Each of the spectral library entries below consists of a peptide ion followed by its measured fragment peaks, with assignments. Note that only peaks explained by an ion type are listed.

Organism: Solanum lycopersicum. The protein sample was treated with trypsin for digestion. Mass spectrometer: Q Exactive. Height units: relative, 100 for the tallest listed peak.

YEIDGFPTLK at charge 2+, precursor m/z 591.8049
120.081 14 imm. F
129.102 23 y_1-H2O
130.086 3 y_1-NH3
136.076 100 imm. Y
147.113 9 y_1
171.113 12 internal-PT-CO
181.097 4 internal-PT-H2O
197.129 3 internal-TL-H2O
199.107 5 internal-PT
201.123 5 internal-ID-CO
215.140 3 internal-TL
229.119 5 internal-ID
260.198 10 y_2
265.118 60 a_2
286.142 3 internal-IDG
293.113 33 b_2
294.181 5 y_5-H2O^2
320.124 3 internal-DGF
361.244 3 y_3
440.290 4 y_4-H2O
458.297 52 y_4
662.389 14 y_6
777.418 20 y_7
890.498 17 y_8
1019.534 3 y_9
P(correct): 99%